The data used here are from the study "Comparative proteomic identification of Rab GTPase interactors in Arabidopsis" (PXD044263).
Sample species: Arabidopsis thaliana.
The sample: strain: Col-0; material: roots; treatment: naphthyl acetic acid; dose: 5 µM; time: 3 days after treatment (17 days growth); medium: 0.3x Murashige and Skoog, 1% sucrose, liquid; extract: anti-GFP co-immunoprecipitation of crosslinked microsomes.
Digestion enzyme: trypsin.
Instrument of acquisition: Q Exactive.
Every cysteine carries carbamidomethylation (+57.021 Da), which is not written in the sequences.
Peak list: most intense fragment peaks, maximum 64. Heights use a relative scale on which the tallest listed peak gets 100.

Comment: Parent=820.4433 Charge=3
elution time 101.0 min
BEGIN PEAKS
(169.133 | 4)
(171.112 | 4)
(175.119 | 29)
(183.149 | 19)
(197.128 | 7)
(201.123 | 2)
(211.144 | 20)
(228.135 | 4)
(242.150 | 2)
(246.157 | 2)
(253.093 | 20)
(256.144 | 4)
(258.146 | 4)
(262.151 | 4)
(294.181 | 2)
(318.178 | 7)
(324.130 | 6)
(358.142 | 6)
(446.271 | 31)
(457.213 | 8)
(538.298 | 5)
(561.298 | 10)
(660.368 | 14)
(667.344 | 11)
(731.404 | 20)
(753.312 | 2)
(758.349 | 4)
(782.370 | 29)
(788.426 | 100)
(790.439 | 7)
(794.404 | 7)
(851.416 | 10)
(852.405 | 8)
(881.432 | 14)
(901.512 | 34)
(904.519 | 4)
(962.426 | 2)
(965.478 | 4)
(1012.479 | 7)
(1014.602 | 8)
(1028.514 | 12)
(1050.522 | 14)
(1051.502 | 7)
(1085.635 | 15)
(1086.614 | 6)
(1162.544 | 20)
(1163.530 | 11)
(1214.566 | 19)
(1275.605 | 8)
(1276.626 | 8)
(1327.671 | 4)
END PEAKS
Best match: DKSFGADSPISGLVALLGAVDALSR, probability 99%
Formula: C108H179N29O36 | Monoisotopic mass: 2458.3068 Da | Error: +0.5 ppm | Intensity explained: 57% | Cleavages seen: 12 of 24 | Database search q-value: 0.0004 | Measured neutral mass: 2458.308 Da | Residues the ladder does not order: D1-G12, A22-L23
Interpreted peaks: 171.11 (internal GL), 175.12 (y1+), 183.15 (internal PI-CO), 201.12 (internal IS), 211.14 (internal PI), 228.14 (internal GAV), 242.15 (internal LGA), 258.15 (internal ISG), 262.15 (y2+), 446.27 (y4+), 561.30 (y5+), 660.37 (y6+), 731.40 (y7+), 788.43 (y8+), 901.51 (y9+), 1014.60 (y10+), 1085.64 (y11+), 1162.54 (b12+), 1275.61 (b13+)